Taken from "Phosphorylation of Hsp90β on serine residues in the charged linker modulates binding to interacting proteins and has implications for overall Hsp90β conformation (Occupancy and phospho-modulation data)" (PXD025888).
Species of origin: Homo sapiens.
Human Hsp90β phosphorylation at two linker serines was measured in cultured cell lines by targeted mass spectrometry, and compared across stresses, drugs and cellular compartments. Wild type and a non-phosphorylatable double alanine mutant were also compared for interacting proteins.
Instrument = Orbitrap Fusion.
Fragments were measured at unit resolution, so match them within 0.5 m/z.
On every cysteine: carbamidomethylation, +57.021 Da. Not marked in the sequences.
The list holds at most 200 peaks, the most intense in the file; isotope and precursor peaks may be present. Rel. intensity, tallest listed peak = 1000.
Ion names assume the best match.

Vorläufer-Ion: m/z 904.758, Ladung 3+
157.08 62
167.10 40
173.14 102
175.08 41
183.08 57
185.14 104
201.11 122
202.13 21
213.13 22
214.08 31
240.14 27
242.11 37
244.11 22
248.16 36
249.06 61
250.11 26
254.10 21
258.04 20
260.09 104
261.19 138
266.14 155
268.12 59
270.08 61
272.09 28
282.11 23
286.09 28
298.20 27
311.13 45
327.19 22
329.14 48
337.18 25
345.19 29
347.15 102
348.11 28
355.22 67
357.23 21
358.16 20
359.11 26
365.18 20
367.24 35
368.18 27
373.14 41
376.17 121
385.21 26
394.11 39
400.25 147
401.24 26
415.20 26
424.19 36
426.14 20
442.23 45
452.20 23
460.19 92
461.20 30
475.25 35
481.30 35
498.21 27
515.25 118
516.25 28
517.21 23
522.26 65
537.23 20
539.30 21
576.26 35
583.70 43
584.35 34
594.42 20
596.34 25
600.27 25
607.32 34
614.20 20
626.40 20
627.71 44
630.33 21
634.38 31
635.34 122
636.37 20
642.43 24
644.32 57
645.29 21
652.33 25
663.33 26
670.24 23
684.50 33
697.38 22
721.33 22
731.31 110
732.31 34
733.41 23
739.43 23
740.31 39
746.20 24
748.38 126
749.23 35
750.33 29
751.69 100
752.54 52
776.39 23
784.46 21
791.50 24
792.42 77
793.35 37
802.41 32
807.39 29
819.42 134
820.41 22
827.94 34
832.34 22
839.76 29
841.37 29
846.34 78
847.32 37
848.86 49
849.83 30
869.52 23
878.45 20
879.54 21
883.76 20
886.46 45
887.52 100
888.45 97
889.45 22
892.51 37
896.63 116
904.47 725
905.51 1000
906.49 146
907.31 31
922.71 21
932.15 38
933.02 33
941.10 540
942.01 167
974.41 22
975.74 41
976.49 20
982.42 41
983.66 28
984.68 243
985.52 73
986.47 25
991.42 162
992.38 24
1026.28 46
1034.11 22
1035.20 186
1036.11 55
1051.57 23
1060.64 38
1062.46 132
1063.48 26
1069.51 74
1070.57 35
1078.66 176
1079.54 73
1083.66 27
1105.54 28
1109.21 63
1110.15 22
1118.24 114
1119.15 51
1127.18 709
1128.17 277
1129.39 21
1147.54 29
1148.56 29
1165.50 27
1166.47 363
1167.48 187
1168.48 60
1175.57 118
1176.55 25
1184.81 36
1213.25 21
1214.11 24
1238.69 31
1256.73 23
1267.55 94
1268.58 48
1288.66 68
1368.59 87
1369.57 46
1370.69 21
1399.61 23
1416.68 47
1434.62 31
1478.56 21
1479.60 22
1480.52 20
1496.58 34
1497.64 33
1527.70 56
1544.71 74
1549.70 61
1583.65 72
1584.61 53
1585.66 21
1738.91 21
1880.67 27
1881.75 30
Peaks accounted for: 185.14 [y1]; 272.09 [y2]; 400.25 [y3]; 515.25 [y4]; 630.33 [y5]; 731.31 [y6]; 846.34 [y7]; 1069.51 [y9]; 1166.47 [y10]; 1267.55 [y11]; 1368.59 [y12]; 1583.65 [y14]; 792.42 [y14++]; 941.10 [y17++]; 984.68 [y18++]; 1035.20 [y19++]; 1078.66 [y20++]; 1127.18 [y21++]; 751.69 [y21+++]; 201.11 [b2]; 345.19 [b4]; 460.19 [b5]; 644.32 [b7]; 832.34 [b9]; 991.42 [b20++]; 1118.24 [y21-H2O++]; 1175.57 [y22-H2O++]; 270.08 [b3-H2O]; 260.09 [a3]; 173.14 [a2 or b4++]; 401.24 [y3 M+1]; 461.20 [b5 M+1]; 516.25 [y4 M+1]; 645.29 [b7 M+1]; 732.31 [y6 M+1]; 847.32 [y7 M+1]; 1070.57 [y9 M+1]; 1167.48 [y10 M+1]; 1268.58 [y11 M+1]; 1369.57 [y12 M+1]; 1584.61 [y14 M+1]
Interpretation: LSSGDPSTSPSLSQTTPSK[Label:13C(6)15N(2)]DTDDQSR[Label:13C(6)15N(4)]
Assignment confidence: 99%
PTMs: a heavy SILAC label on K19 and a heavy SILAC label on R26; Elemental formula: C95[13C]12H176N26[15N]6O49; Explained intensity: 37%; Bonds covered: 19 of 25; Protein: Protein phosphatase EYA3 (EYA3, Q99504); Protein positions: 254-279; Taxon: Homo sapiens; Precursor neutral mass: 2711.252 Da